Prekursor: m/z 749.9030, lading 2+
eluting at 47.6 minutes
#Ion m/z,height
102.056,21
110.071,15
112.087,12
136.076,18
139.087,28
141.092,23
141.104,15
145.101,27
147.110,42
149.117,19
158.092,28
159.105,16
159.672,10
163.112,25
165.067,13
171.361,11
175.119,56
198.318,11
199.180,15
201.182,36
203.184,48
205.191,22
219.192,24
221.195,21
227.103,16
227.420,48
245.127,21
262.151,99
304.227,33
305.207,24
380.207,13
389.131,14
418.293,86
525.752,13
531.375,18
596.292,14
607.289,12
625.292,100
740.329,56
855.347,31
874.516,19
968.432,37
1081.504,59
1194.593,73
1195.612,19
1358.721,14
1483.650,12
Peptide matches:
  (itraq8)-LLLDDSFESR | 0.99
Calculated mass: 1497.7982 Da; Mass error: -4.5 ppm; Backbone bonds with an ion: 7 of 9; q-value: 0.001; Neutral mass: 1497.791 Da; Order taken from the database: S6-E8
What each peak is:
* 175.12 = y1
* 262.15 = y2
* 625.29 = y5
* 740.33 = y6
* 855.35 = y7
* 968.43 = y8
* 1081.50 = y9
* 418.29 = b1
* 531.38 = b2
* 874.52 = b5
* 158.09 = y1-NH3
* 245.13 = y2-NH3
* 607.29 = y5-H2O
* 102.06 = imm(E)
* 112.09 = imm(R-NH3)

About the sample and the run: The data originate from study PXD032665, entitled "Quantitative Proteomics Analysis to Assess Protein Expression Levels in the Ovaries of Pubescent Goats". Derived from Capra hircus. Recorded for this sample: strain: Anhui white goat; material: ovary; itraq mix: prepubertal and pubertal ovaries. The protein sample was treated with trypsin for digestion. The spectra were recorded on Q Exactive HF.